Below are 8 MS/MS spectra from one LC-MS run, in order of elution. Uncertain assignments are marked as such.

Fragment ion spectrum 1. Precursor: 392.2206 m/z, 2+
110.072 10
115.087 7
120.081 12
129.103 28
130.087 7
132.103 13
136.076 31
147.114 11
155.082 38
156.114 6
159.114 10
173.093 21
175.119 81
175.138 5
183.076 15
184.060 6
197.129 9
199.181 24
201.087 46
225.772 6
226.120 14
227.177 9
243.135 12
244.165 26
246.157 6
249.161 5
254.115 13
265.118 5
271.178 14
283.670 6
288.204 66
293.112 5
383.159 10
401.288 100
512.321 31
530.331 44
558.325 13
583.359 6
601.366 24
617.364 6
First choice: [Gln->pyro-Glu]-QAAELIR - 85%
Modified residues: cyclisation to pyroglutamate on the N-terminus
Theoretical neutral mass: 782.4287 Da
Share of listed intensity explained: 71%
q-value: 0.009
Observed mass: 782.427 Da
Ion assignments:
mz,ion
155.08,a(2)
173.09,int(AE-CO)
175.12,y(1)
183.08,b(2)
199.18,int(LI-CO)
201.09,int(AE)
226.12,a(3)
227.18,int(LI)
243.14,int(EL)
254.12,b(3)
271.18,y(2)-NH3
288.20,y(2)
383.16,b(4)
401.29,y(3)
512.32,y(4)-H2O
530.33,y(4)
583.36,y(5)-H2O
601.37,y(5)

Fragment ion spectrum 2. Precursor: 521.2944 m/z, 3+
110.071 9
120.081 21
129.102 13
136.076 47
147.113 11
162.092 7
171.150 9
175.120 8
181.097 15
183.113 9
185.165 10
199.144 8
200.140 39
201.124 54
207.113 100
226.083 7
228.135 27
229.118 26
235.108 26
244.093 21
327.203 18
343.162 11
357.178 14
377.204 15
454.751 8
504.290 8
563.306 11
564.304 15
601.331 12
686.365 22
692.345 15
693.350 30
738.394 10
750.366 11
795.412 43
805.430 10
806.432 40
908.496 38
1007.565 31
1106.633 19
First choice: not identified
Observed mass: 1560.861 Da

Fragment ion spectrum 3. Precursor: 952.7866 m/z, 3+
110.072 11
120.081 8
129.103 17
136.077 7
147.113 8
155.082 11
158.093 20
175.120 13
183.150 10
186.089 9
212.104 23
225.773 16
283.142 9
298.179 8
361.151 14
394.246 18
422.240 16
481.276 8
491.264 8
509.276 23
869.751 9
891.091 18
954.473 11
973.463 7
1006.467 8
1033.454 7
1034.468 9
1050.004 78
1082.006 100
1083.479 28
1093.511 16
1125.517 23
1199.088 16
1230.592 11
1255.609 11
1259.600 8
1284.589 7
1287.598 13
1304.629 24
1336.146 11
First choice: NAPGGPLSPGGFSVNRPGTGGMM[Oxidation]PGMPGSR - 25% or NAPGGPLSPGGFSVNRPGTGGM[Oxidation]MPGMPGSR - 20% or NAPGGPLSPGGFSVNRPGTGGMMPGM[Oxidation]PGSR - 15%
Too few site-determining ions to place the modification firmly.
Observed mass: 2855.338 Da
Ion assignments for the leading candidate:
mz,ion
120.08,imm(F)
158.09,a(2)
175.12,y(1)
186.09,b(2)
212.10,int(PGG)
283.14,b(3)
298.18,int(PLS)
422.24,int(PGGPL)
509.28,int(PGGPLS)
891.09,y(28)+++
1050.00,y(22)-CH4SO++
1082.01,y(22)++
1125.52,y(23)++
1230.59,y(25)++
1255.61,y(27)-CH4SO++
1284.59,y(14)-CH4SO
1287.60,y(27)++
1336.15,y(28)++

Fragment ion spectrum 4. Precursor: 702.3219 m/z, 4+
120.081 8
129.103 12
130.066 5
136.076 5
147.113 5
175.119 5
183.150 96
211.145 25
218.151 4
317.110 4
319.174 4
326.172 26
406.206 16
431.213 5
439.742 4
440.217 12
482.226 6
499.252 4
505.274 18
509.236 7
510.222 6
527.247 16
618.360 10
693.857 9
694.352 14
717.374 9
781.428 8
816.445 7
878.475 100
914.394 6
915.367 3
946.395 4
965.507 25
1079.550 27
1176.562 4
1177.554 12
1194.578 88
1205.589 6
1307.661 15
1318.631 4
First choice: TGKPFWVVSEDM[Oxidation]ERDVFM[Oxidation]SADEAK - 90%
Modified residues: oxidation on M12 and oxidation on M18
Theoretical neutral mass: 2805.2626 Da
Share of listed intensity explained: 9%
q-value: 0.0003
Observed mass: 2805.258 Da
Ion assignments:
mz,ion
120.08,imm(F)
129.10,y(1)-H2O
147.11,y(1)
218.15,y(2)
717.37,b(6)
816.45,b(7)
914.39,y(8)
946.40,y(16)++

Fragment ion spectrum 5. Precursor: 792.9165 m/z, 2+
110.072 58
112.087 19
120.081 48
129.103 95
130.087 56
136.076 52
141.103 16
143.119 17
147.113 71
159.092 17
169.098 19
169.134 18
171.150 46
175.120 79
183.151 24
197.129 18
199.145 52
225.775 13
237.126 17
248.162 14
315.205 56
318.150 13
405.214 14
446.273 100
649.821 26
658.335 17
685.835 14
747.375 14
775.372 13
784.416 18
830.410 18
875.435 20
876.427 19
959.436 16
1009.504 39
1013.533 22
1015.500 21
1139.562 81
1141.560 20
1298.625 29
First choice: VVAPWREWDITGR - 95%
Modified residues: none
Theoretical neutral mass: 1583.8209 Da
Share of listed intensity explained: 41%
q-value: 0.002
Observed mass: 1583.818 Da
Ion assignments:
mz,ion
112.09,imm(R-NH3)
159.09,imm(W)
171.15,a(2)
175.12,y(1)
199.15,b(2)
446.27,y(4)
649.82,y(10)-NH3++
658.34,y(10)++
747.38,y(6)
784.42,parent-NH3++
876.43,y(7)
1015.50,y(8)-NH3
1139.56,b(9)
1298.63,y(10)-NH3

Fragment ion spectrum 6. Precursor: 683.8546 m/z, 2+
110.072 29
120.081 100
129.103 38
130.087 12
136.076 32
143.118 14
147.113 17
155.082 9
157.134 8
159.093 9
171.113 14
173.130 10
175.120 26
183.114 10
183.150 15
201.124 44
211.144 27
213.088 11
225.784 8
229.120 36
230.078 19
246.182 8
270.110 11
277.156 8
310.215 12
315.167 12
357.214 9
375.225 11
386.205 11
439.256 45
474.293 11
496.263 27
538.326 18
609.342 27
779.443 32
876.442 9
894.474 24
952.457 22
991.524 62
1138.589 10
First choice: EVFPDGILYASR - 95%
Modified residues: none
Theoretical neutral mass: 1365.6929 Da
Share of listed intensity explained: 56%
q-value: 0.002
Observed mass: 1365.695 Da
Ion assignments:
mz,ion
120.08,imm(F)
136.08,imm(Y)
143.12,int(GI-CO)
171.11,int(GI)
175.12,y(1)
201.12,a(2)
213.09,int(PD)
229.12,b(2)
270.11,int(PDG)
277.16,int(LY)
496.26,y(9)++
609.34,y(5)
779.44,y(7)
894.47,y(8)
991.52,y(9)
1138.59,y(10)

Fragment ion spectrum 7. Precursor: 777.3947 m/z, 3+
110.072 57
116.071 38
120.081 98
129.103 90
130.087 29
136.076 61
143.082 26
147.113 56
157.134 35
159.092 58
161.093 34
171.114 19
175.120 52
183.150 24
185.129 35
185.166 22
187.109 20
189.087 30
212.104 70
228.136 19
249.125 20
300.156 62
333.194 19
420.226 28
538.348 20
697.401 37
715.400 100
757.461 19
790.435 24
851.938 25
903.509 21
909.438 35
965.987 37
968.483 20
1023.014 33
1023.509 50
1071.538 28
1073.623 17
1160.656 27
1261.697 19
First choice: no peptide assigned
Observed mass: 2329.162 Da

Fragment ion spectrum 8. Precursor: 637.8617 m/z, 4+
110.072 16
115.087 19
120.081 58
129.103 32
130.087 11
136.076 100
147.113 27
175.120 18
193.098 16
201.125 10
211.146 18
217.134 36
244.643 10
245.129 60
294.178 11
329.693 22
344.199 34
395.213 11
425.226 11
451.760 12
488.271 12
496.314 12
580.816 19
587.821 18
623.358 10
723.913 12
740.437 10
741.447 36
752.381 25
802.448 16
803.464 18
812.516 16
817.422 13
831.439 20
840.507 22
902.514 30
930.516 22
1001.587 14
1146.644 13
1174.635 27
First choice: RPPHVAMLVTPGMGHLIPLAELAK - 90%
Modified residues: none
Theoretical neutral mass: 2547.4182 Da
Share of listed intensity explained: 33%
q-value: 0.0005
Observed mass: 2547.418 Da
Ion assignments:
mz,ion
110.07,imm(H)
129.10,y(1)-H2O
130.09,y(1)-NH3
147.11,y(1)
201.13,y(2)-NH3
244.64,b(4)++
294.18,b(5)++
329.69,b(6)++
344.20,int(MLV)
395.21,b(7)++
451.76,b(8)++
488.27,b(4)
723.91,y(14)++
741.45,y(7)
902.51,b(8)
1001.59,b(9)

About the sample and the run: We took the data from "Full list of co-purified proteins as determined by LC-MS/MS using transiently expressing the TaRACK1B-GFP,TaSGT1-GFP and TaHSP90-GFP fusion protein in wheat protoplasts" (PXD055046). Sample from Triticum aestivum. Sample details: material: protoplasts; genotype: transient expression of TaSGT1-GFP; treatment: bait TaSGT1-GFP; time: 16 h after transfection; extract: immunoprecipitation eluate. Protein cleavage by trypsin. Fragmentation mode: HCD.